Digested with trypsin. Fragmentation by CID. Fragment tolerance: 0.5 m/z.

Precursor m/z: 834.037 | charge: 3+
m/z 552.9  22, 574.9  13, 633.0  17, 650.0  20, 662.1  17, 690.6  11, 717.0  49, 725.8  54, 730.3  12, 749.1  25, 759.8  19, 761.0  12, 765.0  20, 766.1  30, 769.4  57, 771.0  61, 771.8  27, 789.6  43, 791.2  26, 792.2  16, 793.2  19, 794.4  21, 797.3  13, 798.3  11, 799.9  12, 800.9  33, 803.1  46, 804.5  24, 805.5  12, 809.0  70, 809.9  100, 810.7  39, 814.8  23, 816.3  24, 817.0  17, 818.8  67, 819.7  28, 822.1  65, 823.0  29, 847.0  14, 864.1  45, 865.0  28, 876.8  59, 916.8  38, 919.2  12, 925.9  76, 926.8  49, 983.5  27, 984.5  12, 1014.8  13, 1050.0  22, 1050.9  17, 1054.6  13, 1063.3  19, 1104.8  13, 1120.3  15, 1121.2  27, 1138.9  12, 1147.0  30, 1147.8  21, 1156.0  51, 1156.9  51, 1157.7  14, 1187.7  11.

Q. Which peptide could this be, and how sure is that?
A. WLATDKEPYSTSASVDVDC[Carbamidomethyl]NANG
Posterior probability: 99%

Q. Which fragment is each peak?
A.
925.9	b17++
818.8	b15++
876.8	b16++
769.4	b14++
725.8	b13++
1156.0	b21++
983.5	b18++
749.1	y7
552.9	b9++
690.6	b12++

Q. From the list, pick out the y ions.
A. y7.

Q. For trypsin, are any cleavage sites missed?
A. The sequence shows 1: after K6.

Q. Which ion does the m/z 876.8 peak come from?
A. The peak at m/z 876.8 is assigned to b16++, which represents the first 16 residues (WLATDKEPYSTSASVD), charge 2+.